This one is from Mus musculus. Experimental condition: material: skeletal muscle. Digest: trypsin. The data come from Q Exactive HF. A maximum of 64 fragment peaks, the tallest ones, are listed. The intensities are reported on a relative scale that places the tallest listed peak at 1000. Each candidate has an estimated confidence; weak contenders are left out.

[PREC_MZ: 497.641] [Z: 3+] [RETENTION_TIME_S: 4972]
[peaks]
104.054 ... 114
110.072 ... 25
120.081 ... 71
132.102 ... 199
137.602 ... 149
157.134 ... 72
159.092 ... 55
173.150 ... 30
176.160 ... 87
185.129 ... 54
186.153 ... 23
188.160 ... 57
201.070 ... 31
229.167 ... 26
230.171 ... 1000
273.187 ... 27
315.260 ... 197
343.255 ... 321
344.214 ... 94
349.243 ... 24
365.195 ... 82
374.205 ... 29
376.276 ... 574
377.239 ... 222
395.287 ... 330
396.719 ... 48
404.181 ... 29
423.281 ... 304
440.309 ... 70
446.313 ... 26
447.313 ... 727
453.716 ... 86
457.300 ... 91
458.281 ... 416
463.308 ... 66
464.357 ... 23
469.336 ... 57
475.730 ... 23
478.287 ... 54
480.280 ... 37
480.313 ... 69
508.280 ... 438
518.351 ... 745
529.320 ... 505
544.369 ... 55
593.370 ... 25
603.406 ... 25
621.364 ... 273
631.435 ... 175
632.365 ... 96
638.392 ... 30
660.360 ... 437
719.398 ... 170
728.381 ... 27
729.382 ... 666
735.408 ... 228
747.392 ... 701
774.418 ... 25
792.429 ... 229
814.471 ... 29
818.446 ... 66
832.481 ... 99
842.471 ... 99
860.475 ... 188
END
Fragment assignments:
104.05 immonium M
157.13 int(LA-CO)
185.13 int(LA)
230.17 tag ion
315.26 a1
343.26 b1
376.28 y1
447.31 y2
458.28 b2
518.35 y3
529.32 b3
631.44 y4
632.37 a4
660.36 b4
719.40 a5
729.38 b5-H2O
747.39 b5
832.48 a6
842.47 b6-H2O
860.48 b6
Putative peptide: [TMT6plex]-LDAMSLLAAK[TMT6plex] [confident, 99%]
Modifications: a TMT 6/10/11-plex tag on the N-terminus and a TMT 6/10/11-plex tag on K10; Molecular formula: C61[13C]8H121N13[15N]2O18S; Calculated monoisotopic mass: 1489.8944 Da; Intensity explained: 65%; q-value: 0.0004; Protein: Nebulin-related-anchoring protein (Nrap, Q80XB4); Location: 560-569